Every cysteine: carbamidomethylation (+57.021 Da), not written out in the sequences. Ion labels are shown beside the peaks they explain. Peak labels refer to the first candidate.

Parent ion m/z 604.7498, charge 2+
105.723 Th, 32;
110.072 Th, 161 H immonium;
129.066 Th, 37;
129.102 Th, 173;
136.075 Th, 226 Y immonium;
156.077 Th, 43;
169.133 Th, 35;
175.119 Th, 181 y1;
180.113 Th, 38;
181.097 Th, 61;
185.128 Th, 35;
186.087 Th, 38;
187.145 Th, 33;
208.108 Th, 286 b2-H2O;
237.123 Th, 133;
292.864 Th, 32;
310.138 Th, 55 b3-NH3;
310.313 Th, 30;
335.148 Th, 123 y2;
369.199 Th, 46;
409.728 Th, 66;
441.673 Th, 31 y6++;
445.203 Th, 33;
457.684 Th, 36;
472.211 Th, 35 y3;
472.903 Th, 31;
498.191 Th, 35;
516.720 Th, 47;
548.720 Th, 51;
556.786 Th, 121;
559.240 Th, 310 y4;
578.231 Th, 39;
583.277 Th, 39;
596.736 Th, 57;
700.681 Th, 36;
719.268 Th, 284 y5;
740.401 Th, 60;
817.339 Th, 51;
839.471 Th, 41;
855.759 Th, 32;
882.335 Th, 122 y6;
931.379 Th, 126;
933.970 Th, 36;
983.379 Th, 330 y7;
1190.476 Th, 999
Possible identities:
1. QPTYCSHCR (99%)
PTMs: only the fixed ones
Precursor error: -1.0 ppm
Share of listed intensity explained: 44%
Stretches of unproven order: Q1-P2

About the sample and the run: The origin of the sample is Homo sapiens. The enzyme used for digestion was trypsin. MS instrument: Q Exactive. Fragment peaks have been charge-reduced to 1+ wherever their charge could be determined.